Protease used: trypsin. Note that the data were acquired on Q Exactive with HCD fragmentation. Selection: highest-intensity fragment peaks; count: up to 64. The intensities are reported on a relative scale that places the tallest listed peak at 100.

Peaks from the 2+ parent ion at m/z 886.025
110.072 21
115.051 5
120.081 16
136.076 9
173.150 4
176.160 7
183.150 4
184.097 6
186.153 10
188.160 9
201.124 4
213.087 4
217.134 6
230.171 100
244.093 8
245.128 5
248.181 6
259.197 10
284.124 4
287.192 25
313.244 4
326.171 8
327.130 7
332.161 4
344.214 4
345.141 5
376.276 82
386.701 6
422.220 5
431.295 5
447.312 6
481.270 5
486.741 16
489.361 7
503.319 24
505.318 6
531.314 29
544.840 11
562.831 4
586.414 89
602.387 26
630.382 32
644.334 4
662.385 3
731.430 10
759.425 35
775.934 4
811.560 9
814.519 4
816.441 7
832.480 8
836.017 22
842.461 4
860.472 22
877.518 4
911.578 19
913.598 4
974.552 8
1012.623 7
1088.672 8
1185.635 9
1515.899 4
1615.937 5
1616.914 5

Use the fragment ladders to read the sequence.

For the precursor at m/z 886.025 in charge state 2+, the neutral mass is 1770.035 Da.

y ladder from the C-terminus, baseline water + proton = 19.018:
y1 376.276: +357.258 = K(+229.16)
y2 489.361: +113.085 = L/I
y3 586.414: +97.053 = P
y(n) 814.519: +228.105 = a gap (could be D + L/I, or E + V, or M + P, or N + N, in either order)
y(n) 911.578: +97.059 = P
y(n) 1012.623: +101.045 = T
The last y ion falls 758.42 short of MH+, which corresponds to an open gap

b ladder as read from the N-terminus, with a proton (1.007) as the base:
b1 287.192: +286.185 = G with the terminal +229.16
b3 531.314: +244.122 = a gap (could be F + P, or L/I + M, in either order)
b4 630.382: +99.068 = V
b5 759.425: +129.043 = E
b6 860.472: +101.047 = T
b(n) 1185.635: +325.163 = an open gap
The gap from the last b ion to the whole peptide (MH+, less water) is 567.40, which corresponds to an open gap

Sequence with mass gaps: (+229.16)-G[244.122]VETP[228.105]PLK(+229.16). Mass does not tell L from I, so L stands for either.

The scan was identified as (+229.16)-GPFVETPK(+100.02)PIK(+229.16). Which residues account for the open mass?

244.122 Da is PF, whose residues add up to 244.121.
228.105 Da is K(+100.02), whose residues add up to 228.111.
Its calculated mass is 1770.033 Da, and the precursor gives 1770.035.

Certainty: 0.90
Peak annotations: 230.171 (intact tag); 586.414 (y(3)); 376.276 (y(1)); 759.425 (b(5)); 630.382 (b(4)); 531.314 (b(3)); 602.387 (a(4)); 287.192 (b(1)); 503.319 (a(3)); 860.472 (b(6)); 911.578 (y(5)); 120.081 (F immonium); 731.430 (a(5)); 259.197 (a(1)); 1185.635 (b(8)); 326.171 (int(PK(+100.02))); 832.480 (a(6)); 489.361 (y(2)); 1012.623 (y(6)); 217.134 (int(PF-CO)); 245.128 (int(PF)); 842.461 (b(6)-H2O); 877.518 (p-NH3^2); 814.519 (y(4))